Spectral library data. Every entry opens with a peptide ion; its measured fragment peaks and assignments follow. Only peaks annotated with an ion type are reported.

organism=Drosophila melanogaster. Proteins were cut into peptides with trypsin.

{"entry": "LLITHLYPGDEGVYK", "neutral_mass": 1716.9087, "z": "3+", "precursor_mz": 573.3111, "peak_mz": [110.072,129.103,136.076,147.113,199.181,223.156,227.176,239.115,251.151,270.110,310.178,334.189,352.200,399.153,432.710,465.284,515.263,550.374,555.244,578.368,595.311,639.315,689.839,691.451,746.380,767.360,802.921,803.421,864.411,1027.474,1140.558], "height": [169,93,356,96,725,67,225,168,158,127,257,112,504,67,306,308,74,93,125,231,193,205,92,193,100,210,68,80,1000,468,226], "assignment": ["immonium H","y1-18","immonium Y","y1","a2","HL-28 internal","b2","TH internal","HL internal","PGD internal","y2","ITH-18 internal","ITH internal","PGDE internal","y8^2","LITH internal","THLY internal","a5","PGDEGV internal","b5","y5","y11^2","y12^2","b6","y13^2","y7","y14^2","y14^2 M+1","y8","y9","y10"]}
Posterior probability: 0.99